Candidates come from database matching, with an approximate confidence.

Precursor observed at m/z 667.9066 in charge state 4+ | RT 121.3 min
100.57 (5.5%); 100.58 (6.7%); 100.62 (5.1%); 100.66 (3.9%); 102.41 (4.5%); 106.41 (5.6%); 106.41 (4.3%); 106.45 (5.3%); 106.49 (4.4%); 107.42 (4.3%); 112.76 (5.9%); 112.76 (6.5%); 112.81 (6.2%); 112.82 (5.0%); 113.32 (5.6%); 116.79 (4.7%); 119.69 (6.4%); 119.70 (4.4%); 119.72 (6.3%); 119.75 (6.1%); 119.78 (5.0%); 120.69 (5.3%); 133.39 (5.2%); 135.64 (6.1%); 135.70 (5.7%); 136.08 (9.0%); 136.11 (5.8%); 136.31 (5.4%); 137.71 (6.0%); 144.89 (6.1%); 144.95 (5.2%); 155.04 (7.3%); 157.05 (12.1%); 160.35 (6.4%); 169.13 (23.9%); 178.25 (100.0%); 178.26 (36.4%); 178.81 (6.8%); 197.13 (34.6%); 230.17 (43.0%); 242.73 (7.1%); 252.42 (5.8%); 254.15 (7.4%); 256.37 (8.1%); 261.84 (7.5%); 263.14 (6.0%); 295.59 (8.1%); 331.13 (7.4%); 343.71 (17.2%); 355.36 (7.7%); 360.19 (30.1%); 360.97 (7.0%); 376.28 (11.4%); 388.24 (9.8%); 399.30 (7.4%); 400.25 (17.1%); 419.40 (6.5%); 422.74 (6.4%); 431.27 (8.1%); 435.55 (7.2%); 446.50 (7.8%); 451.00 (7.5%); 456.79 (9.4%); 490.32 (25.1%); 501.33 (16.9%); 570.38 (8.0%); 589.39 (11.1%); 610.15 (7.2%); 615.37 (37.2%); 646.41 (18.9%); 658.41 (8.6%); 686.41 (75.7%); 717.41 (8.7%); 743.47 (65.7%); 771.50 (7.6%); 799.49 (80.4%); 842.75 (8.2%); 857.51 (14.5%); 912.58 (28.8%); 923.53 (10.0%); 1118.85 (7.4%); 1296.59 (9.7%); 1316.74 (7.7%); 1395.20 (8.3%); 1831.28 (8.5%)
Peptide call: [+229.1629]-SAINALIISGAIPVYVNPGVNK[+229.1629] 0.99
PTMs: a TMT 6/10/11-plex tag on the N-terminus and a TMT 6/10/11-plex tag on K22
Elemental formula: C117[13C]8H208N28[15N]2O33
Calculated mass: 2667.5729 Da
Mass error: +9.1 ppm
Explained intensity: 44%
Species: Desulfitobacterium hafniense
Order not fixed by the main ion series: S1-A2, I8-V16
Peak identities:
b6: 799.49
b5: 686.41
y5: 743.47
whole tag: 230.17
b4: 615.37
PVY internal: 360.19
b7: 912.58
y2: 490.32
y4: 646.41
b3: 501.33
y6: 857.51
y1: 376.28
y3: 589.39
b2: 388.24
Y immonium: 136.08
a5: 658.41
a6: 771.50
PGV internal: 254.15

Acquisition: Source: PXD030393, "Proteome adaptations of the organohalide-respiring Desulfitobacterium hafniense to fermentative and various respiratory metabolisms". Source organism: Desulfitobacterium hafniense DCB-2. Sample details: strain: DCB-2; material: cells; extract: OFF-Gel peptide fraction; fraction: 12. Proteins were subjected to digestion with trypsin. Instrument: Orbitrap Fusion Lumos, HCD.